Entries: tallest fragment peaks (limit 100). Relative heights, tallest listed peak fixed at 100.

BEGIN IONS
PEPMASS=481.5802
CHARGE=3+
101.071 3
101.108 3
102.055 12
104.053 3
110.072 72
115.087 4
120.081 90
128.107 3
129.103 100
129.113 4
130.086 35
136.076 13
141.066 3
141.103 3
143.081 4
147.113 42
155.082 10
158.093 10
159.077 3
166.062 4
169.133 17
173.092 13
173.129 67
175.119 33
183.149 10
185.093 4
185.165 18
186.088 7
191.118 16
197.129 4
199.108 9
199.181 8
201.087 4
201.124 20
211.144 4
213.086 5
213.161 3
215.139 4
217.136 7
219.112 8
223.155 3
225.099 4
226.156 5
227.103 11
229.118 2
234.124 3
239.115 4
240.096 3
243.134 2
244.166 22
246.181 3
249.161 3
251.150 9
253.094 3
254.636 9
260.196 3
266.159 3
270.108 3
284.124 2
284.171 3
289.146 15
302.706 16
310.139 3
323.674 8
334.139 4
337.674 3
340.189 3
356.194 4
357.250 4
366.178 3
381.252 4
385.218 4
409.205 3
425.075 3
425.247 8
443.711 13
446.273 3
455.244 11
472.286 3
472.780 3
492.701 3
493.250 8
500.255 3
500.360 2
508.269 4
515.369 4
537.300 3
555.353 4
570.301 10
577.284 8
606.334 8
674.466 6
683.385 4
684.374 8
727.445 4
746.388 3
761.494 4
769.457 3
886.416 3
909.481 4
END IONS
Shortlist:
1. SLFADPEINATHK 0.99
Elemental formula: C64H99N17O21 | Theoretical neutral mass: 1441.7201 Da | Explained intensity: 49% | Backbone bonds with an ion: 7 of 12 | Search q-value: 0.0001 | Source protein: Threonine synthase (NCU03425, Q1K5C3) | Position in protein: 232-244 | Taxon: Neurospora crassa | Measured neutral mass: 1441.719 Da | Residues the ladder does not order: S1-L2, F3-D5, P6-E7, N9-A10
Matched peaks: 101.108 imm(K), 102.055 imm(E), 110.072 imm(H), 120.081 imm(F), 129.103 y1-18, 130.086 y1-17, 147.113 y1, 173.129 a2, 201.124 b2, 284.124 internal-ADP, 284.171 y2, 334.139 internal-FAD, 340.189 internal-PEI, 385.218 y3, 455.244 y8(2+), 570.301 y5, 683.385 y6, 909.481 y8

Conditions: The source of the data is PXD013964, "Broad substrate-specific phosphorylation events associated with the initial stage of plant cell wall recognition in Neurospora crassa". The biological material was derived from Neurospora crassa. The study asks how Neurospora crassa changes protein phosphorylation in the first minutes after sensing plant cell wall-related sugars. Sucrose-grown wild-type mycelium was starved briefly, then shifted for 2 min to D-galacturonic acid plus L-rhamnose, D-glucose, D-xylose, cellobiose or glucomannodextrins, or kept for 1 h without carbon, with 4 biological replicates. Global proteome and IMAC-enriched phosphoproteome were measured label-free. Digestion protease: trypsin. The spectra were recorded on Q Exactive.